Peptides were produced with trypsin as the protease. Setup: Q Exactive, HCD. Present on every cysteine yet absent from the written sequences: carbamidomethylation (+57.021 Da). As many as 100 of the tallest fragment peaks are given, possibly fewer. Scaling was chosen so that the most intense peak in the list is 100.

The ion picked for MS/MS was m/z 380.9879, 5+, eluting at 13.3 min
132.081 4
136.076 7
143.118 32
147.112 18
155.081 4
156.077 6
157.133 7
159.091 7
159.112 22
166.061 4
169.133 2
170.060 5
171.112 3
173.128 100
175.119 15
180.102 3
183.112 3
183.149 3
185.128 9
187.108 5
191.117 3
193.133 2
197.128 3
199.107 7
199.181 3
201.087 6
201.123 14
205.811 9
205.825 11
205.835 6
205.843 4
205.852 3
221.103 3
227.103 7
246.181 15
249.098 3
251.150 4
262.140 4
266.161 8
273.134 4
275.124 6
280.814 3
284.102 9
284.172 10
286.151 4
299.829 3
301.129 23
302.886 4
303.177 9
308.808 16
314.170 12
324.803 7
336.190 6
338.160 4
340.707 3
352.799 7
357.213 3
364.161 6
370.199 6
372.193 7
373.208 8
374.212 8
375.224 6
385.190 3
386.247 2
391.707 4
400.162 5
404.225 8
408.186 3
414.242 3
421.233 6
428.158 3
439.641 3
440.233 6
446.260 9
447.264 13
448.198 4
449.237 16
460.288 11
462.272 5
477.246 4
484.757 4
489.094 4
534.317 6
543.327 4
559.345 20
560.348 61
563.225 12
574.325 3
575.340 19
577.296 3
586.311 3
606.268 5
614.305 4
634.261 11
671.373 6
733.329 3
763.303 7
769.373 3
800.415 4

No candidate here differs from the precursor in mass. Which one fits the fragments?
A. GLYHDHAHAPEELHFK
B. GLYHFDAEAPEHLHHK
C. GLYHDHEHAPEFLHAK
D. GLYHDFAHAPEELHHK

Choice B, GLYHFDAEAPEHLHHK. Matched b and y fragment ions: 2 for A, 12 for B, 3 for C and 7 for D.

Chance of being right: 0.99
Fragment ions: y1+ +K = 147.112 | y2+ +H = 284.172 | y3+ +H = 421.233 | y4+ +L = 534.317 | y5+ +H = 671.373 | y5++ = 336.190 | y6+ +E = 800.415 | y7++ +P = 449.237 | y7+++ = 299.829 | y8++ +A = 484.757 | b2+ +GL = 171.112 | b6+ = 733.329 | y2-H2O+ = 266.161 | y6-H2O++ = 391.707 | y7-H2O++ = 440.233 | a2+ = 143.118 | immonium Y = 136.076